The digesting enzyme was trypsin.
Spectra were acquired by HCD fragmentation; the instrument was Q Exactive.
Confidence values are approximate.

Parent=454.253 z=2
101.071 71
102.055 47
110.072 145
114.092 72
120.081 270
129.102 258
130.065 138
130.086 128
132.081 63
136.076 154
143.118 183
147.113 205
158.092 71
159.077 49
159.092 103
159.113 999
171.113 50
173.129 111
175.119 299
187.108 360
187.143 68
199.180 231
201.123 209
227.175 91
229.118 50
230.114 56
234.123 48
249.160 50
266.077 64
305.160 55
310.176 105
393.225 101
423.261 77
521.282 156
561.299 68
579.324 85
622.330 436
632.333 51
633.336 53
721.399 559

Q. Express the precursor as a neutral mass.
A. M = (m/z − 1.00728) × 2 = 906.491 Da.

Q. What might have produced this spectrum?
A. SVVTQAFR
Confidence: 99%

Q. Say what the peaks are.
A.
101.071: imm(Q)
120.081: imm(F)
158.092: y1-NH3
159.113: a2
173.129: internal VT-CO
175.119: y1
187.108: b2
201.123: internal VT
230.114: internal TQ
305.160: y2-NH3
393.225: y3
521.282: y4
622.330: y5
721.399: y6

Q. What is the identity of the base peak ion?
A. The annotation at m/z 159.113 is a2, which stands for the first 2 residues (SV), charge 1+, minus CO.

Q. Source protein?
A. Asparagine--tRNA ligase, cytoplasmic (AsnRS, Q9V434), residues 260 to 267.

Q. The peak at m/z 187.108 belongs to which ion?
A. For m/z 187.108, the assignment is b2: the first 2 residues (SV), charge 1+.

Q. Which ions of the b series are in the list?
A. b2.